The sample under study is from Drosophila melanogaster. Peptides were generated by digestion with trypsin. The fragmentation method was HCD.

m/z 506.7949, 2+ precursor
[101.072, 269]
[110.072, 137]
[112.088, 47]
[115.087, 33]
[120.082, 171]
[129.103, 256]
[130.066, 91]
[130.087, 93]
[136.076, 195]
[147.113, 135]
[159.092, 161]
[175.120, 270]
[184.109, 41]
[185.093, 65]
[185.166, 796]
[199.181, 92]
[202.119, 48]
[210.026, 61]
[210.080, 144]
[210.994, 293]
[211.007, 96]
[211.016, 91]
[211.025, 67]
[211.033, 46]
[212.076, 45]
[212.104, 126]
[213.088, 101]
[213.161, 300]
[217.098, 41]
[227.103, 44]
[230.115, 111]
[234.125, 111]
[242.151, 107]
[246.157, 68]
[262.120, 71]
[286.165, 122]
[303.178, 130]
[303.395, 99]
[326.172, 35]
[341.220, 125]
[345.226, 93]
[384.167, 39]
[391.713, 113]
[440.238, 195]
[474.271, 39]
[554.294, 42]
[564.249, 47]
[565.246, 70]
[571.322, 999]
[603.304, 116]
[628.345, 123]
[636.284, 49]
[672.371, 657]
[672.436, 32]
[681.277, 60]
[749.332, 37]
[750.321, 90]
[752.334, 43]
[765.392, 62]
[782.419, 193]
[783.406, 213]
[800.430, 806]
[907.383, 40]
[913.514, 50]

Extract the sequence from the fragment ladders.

Charge 2+ and m/z 506.7949 put the neutral mass of the precursor at 1011.575 Da.

The y ions, taken from the C-terminus, build up from water plus a proton (19.018):
y1 175.120: +156.102 = R
y2 246.157: +71.037 = A
y3 345.226: +99.069 = V
y4 474.271: +129.045 = E
y5 571.322: +97.051 = P
y6 672.371: +101.049 = T
y7 800.430: +128.059 = Q
y8 913.514: +113.084 = L/I
MH+ - last y ion: 99.07 = V

b ladder from the N-terminus, baseline proton = 1.007:
b2 213.161: +212.154 = a mass that would fit L/I + V
b3 341.220: +128.059 = Q

The matched peptide reads VLQTPEVAR and has a calculated mass of 1011.571 Da. The ladders do not distinguish L from I.

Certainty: 0.99
Assignments:
- 571.322: y_5+
- 800.430: y_7+
- 185.166: a_2+
- 672.371: y_6+
- 213.161: b_2+
- 175.120: y_1+
- 101.072: immonium Q
- 783.406: y_7-NH3+
- 782.419: y_7-H2O+
- 212.104: internal-QT-H2O
- 341.220: b_3+
- 286.165: y_5++
- 391.713: y_7-H2O++
- 230.115: internal-QT
- 242.151: internal-LQ
- 345.226: y_3+
- 246.157: y_2+
- 913.514: y_8+
- 202.119: internal-QT-CO
- 112.088: immonium R-NH3
- 227.103: internal-PE
- 554.294: y_5-NH3+
- 474.271: y_4+
- 326.172: internal-PEV